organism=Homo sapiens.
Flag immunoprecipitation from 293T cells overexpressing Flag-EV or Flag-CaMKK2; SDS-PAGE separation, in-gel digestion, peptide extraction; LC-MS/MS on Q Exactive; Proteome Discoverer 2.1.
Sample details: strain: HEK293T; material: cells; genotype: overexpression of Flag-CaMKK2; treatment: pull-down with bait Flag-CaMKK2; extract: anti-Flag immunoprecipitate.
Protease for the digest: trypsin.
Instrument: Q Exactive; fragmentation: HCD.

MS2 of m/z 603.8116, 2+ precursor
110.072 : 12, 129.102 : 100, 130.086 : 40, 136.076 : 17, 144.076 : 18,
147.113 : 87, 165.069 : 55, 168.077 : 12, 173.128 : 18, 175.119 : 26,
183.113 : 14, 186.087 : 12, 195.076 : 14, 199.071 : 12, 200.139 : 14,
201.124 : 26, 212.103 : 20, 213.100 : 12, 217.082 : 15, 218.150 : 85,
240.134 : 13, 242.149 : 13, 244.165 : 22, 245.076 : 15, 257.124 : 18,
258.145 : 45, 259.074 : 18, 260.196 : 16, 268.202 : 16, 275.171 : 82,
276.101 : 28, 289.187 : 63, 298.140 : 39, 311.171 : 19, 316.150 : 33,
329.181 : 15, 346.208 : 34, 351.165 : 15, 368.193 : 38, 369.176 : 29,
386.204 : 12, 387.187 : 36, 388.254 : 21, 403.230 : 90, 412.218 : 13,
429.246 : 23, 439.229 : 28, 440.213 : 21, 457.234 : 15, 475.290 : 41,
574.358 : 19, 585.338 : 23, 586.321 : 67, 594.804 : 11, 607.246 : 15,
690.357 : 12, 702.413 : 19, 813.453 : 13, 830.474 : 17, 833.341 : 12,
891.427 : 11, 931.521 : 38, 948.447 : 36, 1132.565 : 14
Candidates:
#1 M[Oxidation]QTQQVNTLK - very strong
Modifications: oxidation on M1
Calculated mass: 1205.6074 Da
Error: +1.0 ppm
Share of listed intensity explained: 26%
From protein: Rho-associated protein kinase 2 (ROCK2, O75116)
Location: 812-821
Organism: Homo sapiens
Precursor neutral mass: 1205.609 Da
Residues whose order the peaks leave open: M1-Q2, N7-T8
Ions assigned: 129.102 (y1-H2O); 147.113 (y1); 475.290 (y4); 130.086 (y1-NH3); 931.521 (y8); 276.101 (b2); 212.103 (b2-CH4SO); 702.413 (y6); 574.358 (y5); 259.074 (b2-NH3); 830.474 (y7); 260.196 (y2); 813.453 (y7-NH3); 594.804 (parent-H2O^2)